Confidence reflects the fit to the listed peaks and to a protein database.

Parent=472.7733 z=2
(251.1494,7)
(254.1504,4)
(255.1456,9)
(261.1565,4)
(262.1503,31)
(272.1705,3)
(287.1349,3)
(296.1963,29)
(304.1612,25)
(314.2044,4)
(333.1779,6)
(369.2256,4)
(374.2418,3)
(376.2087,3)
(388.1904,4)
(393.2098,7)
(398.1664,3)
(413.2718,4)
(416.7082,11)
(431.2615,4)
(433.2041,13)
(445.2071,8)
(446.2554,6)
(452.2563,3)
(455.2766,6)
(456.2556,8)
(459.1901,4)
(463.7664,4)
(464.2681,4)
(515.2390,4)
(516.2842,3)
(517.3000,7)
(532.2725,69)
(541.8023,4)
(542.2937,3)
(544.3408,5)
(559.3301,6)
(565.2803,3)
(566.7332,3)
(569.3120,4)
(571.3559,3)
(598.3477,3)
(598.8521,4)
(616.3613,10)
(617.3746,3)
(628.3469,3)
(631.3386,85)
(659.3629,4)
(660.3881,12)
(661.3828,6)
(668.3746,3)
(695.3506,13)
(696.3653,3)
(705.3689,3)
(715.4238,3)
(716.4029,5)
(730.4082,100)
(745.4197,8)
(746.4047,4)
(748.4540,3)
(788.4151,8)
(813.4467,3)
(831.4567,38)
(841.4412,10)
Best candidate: LTVVVEER, probability 0.99
Elemental formula: C41H73N11O14 | Matched intensity: 57% | Bonds covered: 6 of 7 | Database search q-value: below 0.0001 | Residues whose order the peaks leave open: E7-R8
Interpreted peaks: y2-NH3 (287.13); b3-H2O (296.20); y2 (304.16); b3 (314.20); b4 (413.27); y3 (433.20); prec-H2O(2+) (463.77); prec-H2O(2+) isotope (464.27); y4 (532.27); y5 (631.34); y6 (730.41); y7-H2O (813.45); y7 (831.46)

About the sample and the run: The enzyme used for digestion was trypsin. The measurements used Orbitrap Exploris 480 as the mass spectrometer and HCD for fragmentation.